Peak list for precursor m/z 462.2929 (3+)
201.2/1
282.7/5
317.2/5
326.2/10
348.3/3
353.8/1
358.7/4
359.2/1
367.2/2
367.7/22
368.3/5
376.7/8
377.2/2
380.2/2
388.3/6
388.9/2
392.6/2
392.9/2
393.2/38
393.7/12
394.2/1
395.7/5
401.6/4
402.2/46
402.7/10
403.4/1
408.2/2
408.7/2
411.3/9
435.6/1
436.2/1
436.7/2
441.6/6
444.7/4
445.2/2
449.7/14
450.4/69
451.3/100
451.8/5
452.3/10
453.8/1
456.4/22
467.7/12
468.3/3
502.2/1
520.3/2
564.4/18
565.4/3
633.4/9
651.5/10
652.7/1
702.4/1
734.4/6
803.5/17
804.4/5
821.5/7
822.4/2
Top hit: [+304.2071]-SQLTSLK[+304.2071], near certain, 99%
Theoretical neutral mass: 1383.8583 Da
Source protein: Putative tellurium resistance protein (KY5_7943c, A0A291QML5)
Residues: 46-52
Neutral mass: 1383.857 Da
Peaks accounted for:
201.2/1 "unassigned"
282.7/5 "y2²⁺"
317.2/5 "unassigned"
326.2/10 "y3²⁺"
348.3/3 "unassigned"
353.8/1 "unassigned"
358.7/4 "b4-H2O²⁺"
359.2/1 "unassigned"
367.2/2 "unassigned"
367.7/22 "b4²⁺ or y4-H2O²⁺"
368.3/5 "unassigned"
376.7/8 "y4²⁺"
377.2/2 "unassigned"
380.2/2 "unassigned"
388.3/6 "unassigned"
388.9/2 "unassigned"
392.6/2 "unassigned"
392.9/2 "unassigned"
393.2/38 "unassigned"
393.7/12 "unassigned"
394.2/1 "unassigned"
395.7/5 "unassigned"
401.6/4 "unassigned"
402.2/46 "b5-H2O²⁺"
402.7/10 "unassigned"
403.4/1 "unassigned"
408.2/2 "unassigned"
408.7/2 "unassigned"
411.3/9 "b5²⁺"
435.6/1 "unassigned"
436.2/1 "unassigned"
436.7/2 "unassigned"
441.6/6 "unassigned"
444.7/4 "unassigned"
445.2/2 "unassigned"
449.7/14 "unassigned"
450.4/69 "unassigned"
451.3/100 "y1"
451.8/5 "unassigned"
452.3/10 "unassigned"
453.8/1 "unassigned"
456.4/22 "prec-H2O³⁺"
467.7/12 "b6²⁺"
468.3/3 "unassigned"
502.2/1 "unassigned"
520.3/2 "b2"
564.4/18 "y2"
565.4/3 "y2 M+1"
633.4/9 "b3"
651.5/10 "y3"
652.7/1 "y3 M+1"
702.4/1 "unassigned"
734.4/6 "b4"
803.5/17 "b5-H2O"
804.4/5 "unassigned"
821.5/7 "b5"
822.4/2 "b5 M+1"

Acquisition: Sample: Streptomyces formicae. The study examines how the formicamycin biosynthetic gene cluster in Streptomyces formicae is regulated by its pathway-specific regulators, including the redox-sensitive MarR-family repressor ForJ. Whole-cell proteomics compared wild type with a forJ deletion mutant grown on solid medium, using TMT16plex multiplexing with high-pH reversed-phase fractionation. Conditions of this sample: material: whole-cell biomass; medium: SFM agar; time: 5 days growth. Digestion protease: trypsin. Fragmentation was carried out by CID, with Orbitrap Eclipse as the instrument. Expect fragment mass errors of up to 0.5 m/z.